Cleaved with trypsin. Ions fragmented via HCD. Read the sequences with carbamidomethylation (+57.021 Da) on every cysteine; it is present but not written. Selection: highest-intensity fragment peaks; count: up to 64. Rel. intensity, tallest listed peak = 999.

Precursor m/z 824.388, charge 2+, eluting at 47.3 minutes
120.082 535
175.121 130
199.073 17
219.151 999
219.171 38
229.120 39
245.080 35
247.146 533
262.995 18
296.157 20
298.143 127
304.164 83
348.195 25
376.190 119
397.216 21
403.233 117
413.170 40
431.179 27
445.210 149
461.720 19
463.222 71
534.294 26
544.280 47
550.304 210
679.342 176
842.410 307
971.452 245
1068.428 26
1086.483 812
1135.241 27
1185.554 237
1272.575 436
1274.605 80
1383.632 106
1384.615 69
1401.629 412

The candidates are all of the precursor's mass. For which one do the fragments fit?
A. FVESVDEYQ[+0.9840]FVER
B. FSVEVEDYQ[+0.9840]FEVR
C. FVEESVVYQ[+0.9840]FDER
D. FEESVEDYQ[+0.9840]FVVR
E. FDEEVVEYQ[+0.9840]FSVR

FVESVDEYQ[+0.9840]FVER, option A. Matched fragment ions of the b and y series: 14 for A, 8 for B, 6 for C, 1 for D and 1 for E.

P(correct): 99%
Assignments: 219.151 -> a_2; 1086.483 -> y_8; 120.082 -> immonium F; 247.146 -> b_2; 1272.575 -> y_10; 1401.629 -> y_11; 842.410 -> y_6; 971.452 -> y_7; 1185.554 -> y_9; 550.304 -> y_4; 679.342 -> y_5; 445.210 -> b_4-H2O; 175.121 -> y_1; 376.190 -> b_3; 403.233 -> y_3; 1383.632 -> y_11-H2O; 304.164 -> y_2; 463.222 -> b_4; 1384.615 -> y_11-NH3; 544.280 -> b_5-H2O; 229.120 -> int VE; 245.080 -> int DE; 431.179 -> int ESVD; 348.195 -> a_3